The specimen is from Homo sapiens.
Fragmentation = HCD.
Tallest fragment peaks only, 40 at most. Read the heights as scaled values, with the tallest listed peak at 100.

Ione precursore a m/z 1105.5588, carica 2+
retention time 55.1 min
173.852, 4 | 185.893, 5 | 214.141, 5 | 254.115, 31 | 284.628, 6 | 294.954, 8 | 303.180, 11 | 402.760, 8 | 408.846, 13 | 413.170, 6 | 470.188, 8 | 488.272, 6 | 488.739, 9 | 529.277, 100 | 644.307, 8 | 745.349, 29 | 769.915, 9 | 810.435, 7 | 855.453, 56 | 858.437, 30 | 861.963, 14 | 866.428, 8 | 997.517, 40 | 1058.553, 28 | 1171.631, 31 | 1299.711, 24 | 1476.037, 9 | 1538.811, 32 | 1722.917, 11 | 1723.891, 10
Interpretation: DTPSSPSPAAQISLLTDPEQR
How sure: 0.99
Formula: C93H152N26O36; Monoisotopic mass: 2209.0863 Da; Error: +7.6 ppm; Share of listed intensity explained: 66%; Cleavages seen: 11 of 20; Precursor neutral mass: 2209.103 Da; Stretches of unproven order: D1-T2, P3-S5, P6-S7, P8-A10, S13-L14, P18-E19, Q20-R21
Peak annotations: 303.18 (y2), 470.19 (b5-H2O), 529.28 (y4), 644.31 (y5), 745.35 (y6), 769.92 (y14 2+), 858.44 (y7), 861.96 (y16 2+), 997.52 (y19 2+), 1058.55 (y9), 1171.63 (y10), 1299.71 (y11), 1538.81 (y14), 1722.92 (y16)